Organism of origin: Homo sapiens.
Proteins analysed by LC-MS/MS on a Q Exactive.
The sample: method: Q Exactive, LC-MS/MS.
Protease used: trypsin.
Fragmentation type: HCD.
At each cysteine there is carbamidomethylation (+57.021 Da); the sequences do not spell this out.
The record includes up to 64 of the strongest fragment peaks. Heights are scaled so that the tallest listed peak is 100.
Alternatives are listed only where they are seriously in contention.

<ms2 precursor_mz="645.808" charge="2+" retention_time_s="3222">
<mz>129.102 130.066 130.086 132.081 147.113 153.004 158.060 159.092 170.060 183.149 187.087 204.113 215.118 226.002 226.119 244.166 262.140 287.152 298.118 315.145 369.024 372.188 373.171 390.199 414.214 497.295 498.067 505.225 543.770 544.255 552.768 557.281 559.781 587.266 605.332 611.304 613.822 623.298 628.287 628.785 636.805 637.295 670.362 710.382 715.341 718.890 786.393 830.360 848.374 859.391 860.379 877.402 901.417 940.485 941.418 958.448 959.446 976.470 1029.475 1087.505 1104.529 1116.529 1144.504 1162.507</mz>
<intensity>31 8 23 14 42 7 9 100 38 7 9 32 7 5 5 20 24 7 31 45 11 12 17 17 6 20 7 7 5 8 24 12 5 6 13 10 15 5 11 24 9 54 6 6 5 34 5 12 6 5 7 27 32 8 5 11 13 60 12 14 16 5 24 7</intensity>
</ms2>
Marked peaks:
147.113	y1+ +K
262.140	y2+ +D
390.199	y3+ +Q
505.225	y4+ +D
877.402	y7+ +SRE
976.470	y8+ +V
1104.529	y9+ +Q
552.768	y9++
315.145	b2+ +WQ
414.214	b3+ +V
786.393	b6+ +SRE
901.417	b7+ +D
1029.475	b8+ +Q
1144.504	b9+ +D
129.102	y1-H2O+
130.086	y1-NH3+
372.188	y3-H2O+
373.171	y3-NH3+
859.391	y7-H2O+
860.379	y7-NH3+
959.446	y8-NH3+
1087.505	y9-NH3+
544.255	y9-NH3++
298.118	b2-NH3+
287.152	a2+
636.805	precursor-H2O++
637.295	precursor-NH3++
159.092	W immonium
Sequences that fit:
1) WQVSREDQDK - secure, 99%
Modified residues: none
Chemical formula: C54H83N17O20
Calculated monoisotopic mass: 1289.6000 Da
Intensity explained: 62%
Organism: Homo sapiens
Observed mass: 1289.601 Da